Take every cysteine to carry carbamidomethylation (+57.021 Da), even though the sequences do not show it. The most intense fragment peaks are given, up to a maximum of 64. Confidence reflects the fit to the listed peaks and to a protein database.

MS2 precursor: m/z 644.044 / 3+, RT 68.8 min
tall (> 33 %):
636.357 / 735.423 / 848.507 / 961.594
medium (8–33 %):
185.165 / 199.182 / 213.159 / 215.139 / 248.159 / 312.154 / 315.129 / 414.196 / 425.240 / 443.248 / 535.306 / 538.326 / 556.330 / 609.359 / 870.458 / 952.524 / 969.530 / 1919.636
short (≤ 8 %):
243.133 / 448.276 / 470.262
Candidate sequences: {"ELSLIAQDVIIVTSSLTK": "99%"}
PTMs: none | Molecular formula: C86H152N20O29 | Monoisotopic mass: 1929.1034 Da | Share of listed intensity explained: 94% | Cleavages seen: 11 of 17 | Measured neutral mass: 1929.110 Da | Residues the ladder does not order: E1-L2, S3-L4, A6-D8, S15-L16, T17-K18
Peak annotations: 735.423 [y7]; 848.507 [y8]; 636.357 [y6]; 961.594 [y9]; 425.240 [b4-H2O]; 315.129 [int. AQD]; 870.458 [b8]; 535.306 [y5]; 538.326 [b5-H2O]; 215.139 [a2]; 556.330 [b5]; 969.530 [b9]; 443.248 [b4]; 609.359 [b6-H2O]; 185.165 [int. VI-CO]; 213.159 [int. VI]; 312.154 [b3-H2O]; 248.159 [y2]; 414.196 [int. AQDV]; 243.133 [b2]; 448.276 [y4]

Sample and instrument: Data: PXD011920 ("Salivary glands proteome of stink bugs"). Conditions of this sample: material: salivary glands (mature females); extract: soluble protein, trypsin digest. Cleavage enzyme: trypsin. Instrument of acquisition: Q Exactive Plus.